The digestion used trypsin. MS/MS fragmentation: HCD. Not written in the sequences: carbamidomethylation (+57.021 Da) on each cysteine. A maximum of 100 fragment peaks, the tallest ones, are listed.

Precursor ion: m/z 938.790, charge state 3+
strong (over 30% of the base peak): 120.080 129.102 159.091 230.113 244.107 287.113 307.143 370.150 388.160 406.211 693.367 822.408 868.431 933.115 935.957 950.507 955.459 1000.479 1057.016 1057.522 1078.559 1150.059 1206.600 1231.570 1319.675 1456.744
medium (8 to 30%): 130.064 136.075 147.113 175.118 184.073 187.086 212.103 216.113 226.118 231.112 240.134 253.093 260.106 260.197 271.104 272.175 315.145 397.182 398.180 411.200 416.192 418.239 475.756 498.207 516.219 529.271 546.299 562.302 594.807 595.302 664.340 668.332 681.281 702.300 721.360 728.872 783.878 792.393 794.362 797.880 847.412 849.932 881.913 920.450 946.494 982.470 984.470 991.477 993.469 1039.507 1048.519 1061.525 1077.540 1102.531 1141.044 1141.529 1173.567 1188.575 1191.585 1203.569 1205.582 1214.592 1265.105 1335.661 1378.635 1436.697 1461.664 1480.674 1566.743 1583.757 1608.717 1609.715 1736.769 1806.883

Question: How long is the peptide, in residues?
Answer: 23 amino acid residues.

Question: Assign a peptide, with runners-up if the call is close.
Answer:
1) (carb)-GWTQWIEGDELHLEMRVEGVVCK (confident)

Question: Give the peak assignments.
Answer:
* 147.11 = y(1)
* 307.14 = y(2)
* 406.21 = y(3)
* 562.30 = y(5)
* 1077.54 = y(9)
* 1206.60 = y(10)
* 1319.68 = y(11)
* 1456.74 = y(12)
* 728.87 = y(12)++
* 849.93 = y(14)++
* 935.96 = y(16)++
* 1000.48 = y(17)++
* 1057.02 = y(18)++
* 1150.06 = y(19)++
* 287.11 = b(2)
* 388.16 = b(3)
* 516.22 = b(4)
* 702.30 = b(5)
* 1608.72 = b(13)
* 129.10 = y(1)-H2O
* 1188.58 = y(10)-H2O
* 991.48 = y(17)-H2O++
* 1048.52 = y(18)-NH3++
* 1141.04 = y(19)-H2O++
* 1205.58 = y(20)-NH3++
* 370.15 = b(3)-H2O
* 498.21 = b(4)-H2O
* 933.12 = precursor-NH3+++
* 212.10 = internal TQ-H2O
* 230.11 = internal TQ
* 260.11 = internal VC
* 315.15 = internal QW
* 398.18 = internal WTQ-H2O
* 416.19 = internal WTQ
* 159.09 = imm W
* 1057.52 = y(18)++ isotope
* 1609.72 = b(13) isotope

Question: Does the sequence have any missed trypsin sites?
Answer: The missed-cleavage count is 1, with no cut after R16.

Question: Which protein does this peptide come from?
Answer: Retinol-binding protein 1 (RBP1, P09455), residues 106 to 128.

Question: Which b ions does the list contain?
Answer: b2, b3, b4, b5 and b13.